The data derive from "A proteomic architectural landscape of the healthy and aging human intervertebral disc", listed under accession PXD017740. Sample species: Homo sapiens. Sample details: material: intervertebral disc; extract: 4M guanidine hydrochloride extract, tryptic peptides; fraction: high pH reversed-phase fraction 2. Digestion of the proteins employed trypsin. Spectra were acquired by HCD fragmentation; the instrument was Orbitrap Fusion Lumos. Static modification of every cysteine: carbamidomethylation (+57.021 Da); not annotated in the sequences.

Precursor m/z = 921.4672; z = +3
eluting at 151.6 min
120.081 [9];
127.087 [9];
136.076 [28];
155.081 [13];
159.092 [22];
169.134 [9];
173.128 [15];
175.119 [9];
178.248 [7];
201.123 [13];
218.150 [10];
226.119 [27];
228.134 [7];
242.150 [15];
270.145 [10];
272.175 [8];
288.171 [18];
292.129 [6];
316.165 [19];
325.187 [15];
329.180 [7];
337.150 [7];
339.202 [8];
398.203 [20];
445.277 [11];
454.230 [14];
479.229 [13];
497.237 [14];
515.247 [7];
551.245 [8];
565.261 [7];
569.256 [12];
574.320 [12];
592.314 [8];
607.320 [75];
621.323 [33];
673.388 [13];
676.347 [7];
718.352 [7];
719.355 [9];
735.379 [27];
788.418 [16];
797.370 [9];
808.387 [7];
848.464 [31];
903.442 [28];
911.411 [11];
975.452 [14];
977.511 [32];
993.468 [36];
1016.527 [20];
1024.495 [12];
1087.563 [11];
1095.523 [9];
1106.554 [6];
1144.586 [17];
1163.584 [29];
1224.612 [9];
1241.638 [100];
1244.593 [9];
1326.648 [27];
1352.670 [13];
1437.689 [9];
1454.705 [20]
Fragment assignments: 127.087 int. PG-CO, 136.076 imm. Y, 155.081 int. PG, 159.092 imm. W, 201.123 y2-NH3, 218.150 y2, 226.119 int. QP, 228.134 int. NL, 242.150 int. LQ, 288.171 a2, 316.165 b2, 329.180 int. SLQ, 339.202 int. LQP, 445.277 y4, 454.230 int. PGALD, 479.229 b3, 569.256 int. PGALDD, 574.320 y5, 592.314 b4, 621.323 y12^2, 673.388 y6, 676.347 y13-H2O^2, 788.418 y7, 808.387 b6, 903.442 y8, 975.452 b8-H2O, 993.468 b8, 1016.527 y9, 1087.563 y10, 1106.554 b9, 1144.586 y11, 1224.612 y12-NH3, 1241.638 y12, 1352.670 y13-NH3
Possible identities:
1) W[Oxidation]LYLSENALSSLQPGALDDVENLAK (0.75)